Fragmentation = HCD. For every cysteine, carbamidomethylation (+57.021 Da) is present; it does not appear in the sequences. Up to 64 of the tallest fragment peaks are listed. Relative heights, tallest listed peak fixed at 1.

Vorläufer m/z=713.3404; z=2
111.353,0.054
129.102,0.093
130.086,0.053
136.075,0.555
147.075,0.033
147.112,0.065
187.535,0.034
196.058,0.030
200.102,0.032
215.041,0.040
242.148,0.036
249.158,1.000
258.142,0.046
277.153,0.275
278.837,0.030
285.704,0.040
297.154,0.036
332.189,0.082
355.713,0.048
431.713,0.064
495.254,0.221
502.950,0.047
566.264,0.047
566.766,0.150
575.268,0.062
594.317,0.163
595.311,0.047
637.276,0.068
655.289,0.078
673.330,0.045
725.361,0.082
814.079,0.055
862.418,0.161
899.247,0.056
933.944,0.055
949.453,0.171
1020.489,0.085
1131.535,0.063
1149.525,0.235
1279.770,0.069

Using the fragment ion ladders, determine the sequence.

With a charge of 2+, the precursor at m/z 713.3404 amounts to 1424.666 Da as a neutral molecule.

y ions read from the C-terminal end; the starting point is water plus a proton (19.018):
y1 147.112: +128.094 = K
y3 332.189: +185.077 = a gap, perhaps A + N, or G + Q
y4 495.254: +163.065 = Y
y5 594.317: +99.063 = V
y6 725.361: +131.044 = M
y7 862.418: +137.057 = H
y8 949.453: +87.035 = S
y9 1020.489: +71.036 = A
y10 1149.525: +129.036 = E
The whole peptide (MH+) lies 276.15 above the last y ion, matching a gap, perhaps L/I + Y

From these steps alone: (276.15 Da)EASHMVY(185.077 Da)K.

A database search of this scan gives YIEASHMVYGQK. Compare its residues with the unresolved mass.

276.15 = YI (calculated 276.147)
185.077 = GQ (calculated 185.080)
The whole peptide comes to 1424.676 Da, against 1424.666 measured.

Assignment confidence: secure
Fragment matches: 129.102 (y1-H2O), 130.086 (y1-NH3), 136.075 (Y immonium), 147.112 (y1), 249.158 (a2), 258.142 (y2-NH3), 277.153 (b2), 332.189 (y3), 431.713 (y7++), 495.254 (y4), 566.264 (y10-H2O++), 575.268 (y10++), 594.317 (y5), 725.361 (y6), 862.418 (y7), 949.453 (y8), 1020.489 (y9), 1149.525 (y10)